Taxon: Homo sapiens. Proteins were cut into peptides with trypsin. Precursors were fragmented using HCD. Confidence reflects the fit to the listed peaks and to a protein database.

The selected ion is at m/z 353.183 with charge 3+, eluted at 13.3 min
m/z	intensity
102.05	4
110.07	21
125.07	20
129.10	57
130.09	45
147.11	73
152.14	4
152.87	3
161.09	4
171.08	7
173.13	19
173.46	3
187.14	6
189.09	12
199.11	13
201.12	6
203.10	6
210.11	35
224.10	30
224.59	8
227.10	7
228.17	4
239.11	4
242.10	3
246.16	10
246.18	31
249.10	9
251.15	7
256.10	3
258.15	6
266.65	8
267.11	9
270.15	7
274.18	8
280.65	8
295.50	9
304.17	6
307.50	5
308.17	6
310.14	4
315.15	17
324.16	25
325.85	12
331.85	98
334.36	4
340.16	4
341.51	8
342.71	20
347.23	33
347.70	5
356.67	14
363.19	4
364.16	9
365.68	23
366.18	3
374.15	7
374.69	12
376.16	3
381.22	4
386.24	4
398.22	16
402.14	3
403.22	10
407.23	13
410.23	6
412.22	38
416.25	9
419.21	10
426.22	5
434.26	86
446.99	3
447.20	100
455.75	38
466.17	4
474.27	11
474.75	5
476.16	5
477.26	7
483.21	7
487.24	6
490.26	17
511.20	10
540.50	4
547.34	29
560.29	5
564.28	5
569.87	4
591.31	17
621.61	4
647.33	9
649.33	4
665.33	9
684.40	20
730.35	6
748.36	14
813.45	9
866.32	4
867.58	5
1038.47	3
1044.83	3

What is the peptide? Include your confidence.
M[+15.9949]PEHISTVK [firm]

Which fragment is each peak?
y1 147.11; y2 246.18; y3 347.23; y4 434.26; y5 547.34; y5^2+ 274.18; y6 684.40; y6^2+ 342.71; y7 813.45; y7^2+ 407.23; y8^2+ 455.75; y8^3+ 304.17; b4 511.20; b4^2+ 256.10; y1-H2O 129.10; y1-NH3 130.09; y2-H2O 228.17; y4-H2O 416.25; y7-H2O^2+ 398.22; b3-CH4SO 310.14; b4-CH4SO 447.20; b5-CH4SO 560.29; b7-CH4SO 748.36; precursor-CH4SO^3+ 331.85; internal PEH 364.16; internal PEHIST 665.33; immonium E 102.05; immonium H 110.07